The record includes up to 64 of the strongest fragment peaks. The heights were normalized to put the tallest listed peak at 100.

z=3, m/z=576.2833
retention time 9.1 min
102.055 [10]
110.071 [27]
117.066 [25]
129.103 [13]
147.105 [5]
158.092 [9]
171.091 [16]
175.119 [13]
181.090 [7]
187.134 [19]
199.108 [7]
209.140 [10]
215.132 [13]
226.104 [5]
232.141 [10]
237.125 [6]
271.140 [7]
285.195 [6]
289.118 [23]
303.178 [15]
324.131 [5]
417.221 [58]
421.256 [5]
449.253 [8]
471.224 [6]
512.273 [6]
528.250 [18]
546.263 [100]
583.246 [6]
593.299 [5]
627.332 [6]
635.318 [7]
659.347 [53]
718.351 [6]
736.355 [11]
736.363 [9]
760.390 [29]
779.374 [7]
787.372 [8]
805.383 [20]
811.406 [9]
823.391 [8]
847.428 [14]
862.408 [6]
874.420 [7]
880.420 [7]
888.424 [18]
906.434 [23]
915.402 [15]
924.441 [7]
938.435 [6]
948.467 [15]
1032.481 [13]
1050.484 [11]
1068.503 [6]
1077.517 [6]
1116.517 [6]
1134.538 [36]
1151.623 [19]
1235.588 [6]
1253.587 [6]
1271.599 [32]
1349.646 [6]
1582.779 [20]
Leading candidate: GSPTLHGETSTLENAGR - 99%
PTMs: none; Formula: C70H115N23O28; Precursor mass error: -0.1 ppm; Matched intensity: 61%; Order not fixed by the main ion series: G1-S2, P3-L5
Explained peaks: 175.12 = y1, 232.14 = y2, 303.18 = y3, 417.22 = y4, 546.26 = y5, 659.35 = y6, 760.39 = y7, 847.43 = y8, 948.47 = y9, 1077.52 = y10, 1134.54 = y11, 1271.60 = y12, 1582.78 = y15, 593.30 = b6, 779.37 = b8, 880.42 = b9, 1068.50 = b11, 158.09 = y1-NH3, 528.25 = y5-H2O, 1253.59 = y12-H2O, 862.41 = b9-H2O, 1050.48 = b11-H2O, 117.07 = a2, 199.11 = internal PT, 324.13 = internal HGE, 449.25 = internal PTLH, 635.32 = internal PTLHGE, 102.06 = imm(E), 110.07 = imm(H)

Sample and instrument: Proteolytic enzyme: trypsin.